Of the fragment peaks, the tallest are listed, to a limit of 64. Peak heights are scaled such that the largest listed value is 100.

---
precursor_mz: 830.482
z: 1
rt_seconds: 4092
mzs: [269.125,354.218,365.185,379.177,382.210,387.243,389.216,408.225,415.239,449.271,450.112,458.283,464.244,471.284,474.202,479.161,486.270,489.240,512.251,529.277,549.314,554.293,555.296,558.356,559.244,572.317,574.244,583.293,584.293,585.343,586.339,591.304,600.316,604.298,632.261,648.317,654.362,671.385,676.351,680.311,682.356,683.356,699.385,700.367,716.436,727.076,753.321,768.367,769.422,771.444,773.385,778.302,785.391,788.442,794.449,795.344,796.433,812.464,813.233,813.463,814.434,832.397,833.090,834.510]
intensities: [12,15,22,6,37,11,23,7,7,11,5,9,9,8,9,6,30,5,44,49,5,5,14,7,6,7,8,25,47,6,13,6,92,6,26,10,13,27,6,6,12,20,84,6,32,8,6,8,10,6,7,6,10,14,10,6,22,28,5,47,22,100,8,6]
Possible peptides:
  NPGIFAVL [99%]
Molecular formula: C40H63N9O10
Explained intensity: 48%
Cleavages seen: 6 of 7
Source protein: Serine palmitoyltransferase 1 (SPTLC1, O15269)
Position in protein: 359-366
Taxon: Homo sapiens
Assigned peaks: 600.316 is b6, 699.385 is b7, 529.277 is b5, 512.251 is b5-NH3, 382.210 is b4, 716.436 is y7, 486.270 is int PGIFA, 812.464 is precursor-H2O, 671.385 is a7, 583.293 is b6-NH3, 389.216 is int GIFA, 365.185 is b4-NH3, 354.218 is a4, 682.356 is b7-NH3, 269.125 is b3, 572.317 is a6, 415.239 is int PGIF, 585.343 is int PGIFAV

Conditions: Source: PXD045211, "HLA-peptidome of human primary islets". The sample derives from Homo sapiens. Recorded for this sample: material: pancreatic islets; clinical group: non-diabetic donor; treatment: none (untreated); extract: HLA class I-bound peptides (W6/32 immunoprecipitation). The peptides under study were measured in the absence of a protease digestion step. Measurements were performed with timsTOF SCP as the instrument.